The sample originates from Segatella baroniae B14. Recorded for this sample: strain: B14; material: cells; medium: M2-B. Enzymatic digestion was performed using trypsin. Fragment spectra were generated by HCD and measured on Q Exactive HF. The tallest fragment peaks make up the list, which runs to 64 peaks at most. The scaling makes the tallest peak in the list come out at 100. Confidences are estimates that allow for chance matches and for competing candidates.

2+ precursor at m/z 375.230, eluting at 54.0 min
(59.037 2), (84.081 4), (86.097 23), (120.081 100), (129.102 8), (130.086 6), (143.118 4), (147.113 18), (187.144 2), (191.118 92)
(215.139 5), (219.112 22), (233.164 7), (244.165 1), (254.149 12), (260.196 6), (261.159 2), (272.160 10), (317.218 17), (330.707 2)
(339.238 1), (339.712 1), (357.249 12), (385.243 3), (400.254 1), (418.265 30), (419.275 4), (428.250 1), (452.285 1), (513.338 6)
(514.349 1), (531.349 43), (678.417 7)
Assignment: AFLTGIK
Posterior probability: 0.99
Modifications: none
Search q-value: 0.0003
Protein: Uncharacterized protein (PBR_0291, D8DXG2)
Protein's organism: Segatella baroniae
Identified fragments: 147.113 y1, 260.196 y2, 317.218 y3, 418.265 y4, 531.349 y5, 678.417 y6, 339.712 y6²⁺, 219.112 b2, 129.102 y1-H2O, 130.086 y1-NH3, 400.254 y4-H2O, 513.338 y5-H2O, 330.707 y6-H2O²⁺, 191.118 a2, 187.144 int LT-CO, 215.139 int LT, 233.164 int FL-CO, 254.149 int LTG-H2O, 261.159 int FL, 272.160 int LTG, 385.243 int LTGI, 84.081 imm K-NH3, 86.097 imm L/I, 120.081 imm F